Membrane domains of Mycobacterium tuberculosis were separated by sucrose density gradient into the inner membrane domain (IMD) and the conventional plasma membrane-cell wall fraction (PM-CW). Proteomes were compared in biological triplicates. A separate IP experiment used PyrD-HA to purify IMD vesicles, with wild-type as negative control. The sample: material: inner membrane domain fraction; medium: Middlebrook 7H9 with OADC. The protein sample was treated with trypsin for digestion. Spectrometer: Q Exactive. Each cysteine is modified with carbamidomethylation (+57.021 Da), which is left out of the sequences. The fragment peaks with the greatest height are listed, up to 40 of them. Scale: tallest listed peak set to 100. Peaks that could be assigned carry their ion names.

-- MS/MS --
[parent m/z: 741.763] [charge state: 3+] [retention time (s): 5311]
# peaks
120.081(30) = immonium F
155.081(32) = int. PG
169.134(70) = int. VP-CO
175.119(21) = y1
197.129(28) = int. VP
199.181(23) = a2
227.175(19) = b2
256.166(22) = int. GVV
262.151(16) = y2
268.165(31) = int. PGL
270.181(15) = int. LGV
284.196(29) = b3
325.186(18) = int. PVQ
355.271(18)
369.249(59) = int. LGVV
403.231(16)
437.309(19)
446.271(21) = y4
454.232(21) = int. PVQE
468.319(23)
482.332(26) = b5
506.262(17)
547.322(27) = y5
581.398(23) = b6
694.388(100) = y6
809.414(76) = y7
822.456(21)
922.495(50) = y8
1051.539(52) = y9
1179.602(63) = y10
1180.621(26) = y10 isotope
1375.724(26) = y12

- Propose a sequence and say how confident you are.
  LLGVVVPGLPVQELDFTAISR
Assignment confidence: secure
Close rivals: nothing close

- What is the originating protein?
  Monoacylglycerol lipase (Rv0183, O07427), residues 153 to 173.

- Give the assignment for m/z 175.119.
  What appears at m/z 175.119 is y1, namely the last residue (R), charge 1+.

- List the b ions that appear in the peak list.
  b2, b3, b5 and b6.